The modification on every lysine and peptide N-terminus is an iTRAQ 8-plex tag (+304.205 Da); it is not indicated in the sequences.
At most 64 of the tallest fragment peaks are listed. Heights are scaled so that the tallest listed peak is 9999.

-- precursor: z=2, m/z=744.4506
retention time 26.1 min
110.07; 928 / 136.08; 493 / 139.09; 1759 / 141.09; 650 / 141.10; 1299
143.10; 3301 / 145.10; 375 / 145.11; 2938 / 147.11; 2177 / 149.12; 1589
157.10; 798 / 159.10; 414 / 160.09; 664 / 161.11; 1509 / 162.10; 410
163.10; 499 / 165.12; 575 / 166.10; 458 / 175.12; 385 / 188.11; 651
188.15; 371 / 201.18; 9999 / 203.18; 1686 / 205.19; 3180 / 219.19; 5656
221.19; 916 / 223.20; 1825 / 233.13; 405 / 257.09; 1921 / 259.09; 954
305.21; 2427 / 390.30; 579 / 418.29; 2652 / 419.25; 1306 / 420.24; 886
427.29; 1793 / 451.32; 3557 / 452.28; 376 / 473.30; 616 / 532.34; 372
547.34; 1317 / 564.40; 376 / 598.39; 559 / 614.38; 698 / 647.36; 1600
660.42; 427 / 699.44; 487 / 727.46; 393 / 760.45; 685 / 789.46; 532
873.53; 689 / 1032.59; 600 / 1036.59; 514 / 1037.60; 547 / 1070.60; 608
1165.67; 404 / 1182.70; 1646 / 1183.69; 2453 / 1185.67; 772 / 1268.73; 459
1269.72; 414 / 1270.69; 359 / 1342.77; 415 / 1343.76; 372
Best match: IELETFK (prob. 90%)
Calculated mass: 1486.8857 Da
Intensity explained: 17%
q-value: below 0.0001
Order not shown by the fragments: none
Annotated peaks: y1 451.32 | y2 598.39 | y3 699.44 | y6 1070.60 | b1 418.29 | b2 547.34 | b3 660.42 | b4 789.46 | b6 1037.60 | a1 390.30 | whole tag 305.21

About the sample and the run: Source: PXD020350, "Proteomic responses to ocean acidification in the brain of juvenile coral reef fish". Sample organism: Acanthochromis polyacanthus. Conditions of this sample: material: whole brain; time: juvenile, 5 weeks old; extract: protein, tryptic peptides, SCX fractionated; mixed channels: control and elevated CO2 (short-term, long-term, inter-generational) for sensitive and tolerant parental phenotypes. The sample was digested using trypsin. Source instrument: Q Exactive HF.